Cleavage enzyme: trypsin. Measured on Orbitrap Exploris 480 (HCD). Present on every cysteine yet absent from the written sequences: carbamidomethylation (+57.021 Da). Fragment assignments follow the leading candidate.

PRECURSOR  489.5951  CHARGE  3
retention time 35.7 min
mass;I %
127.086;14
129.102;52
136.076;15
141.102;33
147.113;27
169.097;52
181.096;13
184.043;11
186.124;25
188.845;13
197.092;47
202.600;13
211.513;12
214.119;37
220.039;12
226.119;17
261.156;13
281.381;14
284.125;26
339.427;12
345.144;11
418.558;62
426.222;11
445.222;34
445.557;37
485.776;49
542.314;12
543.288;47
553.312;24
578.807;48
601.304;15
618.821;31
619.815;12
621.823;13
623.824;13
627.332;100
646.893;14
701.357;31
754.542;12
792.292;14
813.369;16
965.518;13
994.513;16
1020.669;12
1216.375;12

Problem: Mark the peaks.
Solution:
y11^2+: 627.332
y11^3+: 418.558
internal PA: 169.097
y1-H2O: 129.102
y8^2+: 485.776
y10^2+: 578.807
y9^2+: 543.288
b2-NH3: 197.092
b2: 214.119
internal PA-CO: 141.102
y6: 701.357
y11-NH3^2+: 618.821
y1: 147.113
internal PAD: 284.125
a2: 186.124
internal PADIR: 553.312
internal PQ: 226.119
y2: 261.156

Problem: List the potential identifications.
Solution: VNPADIRPQTNNK, confident, 99%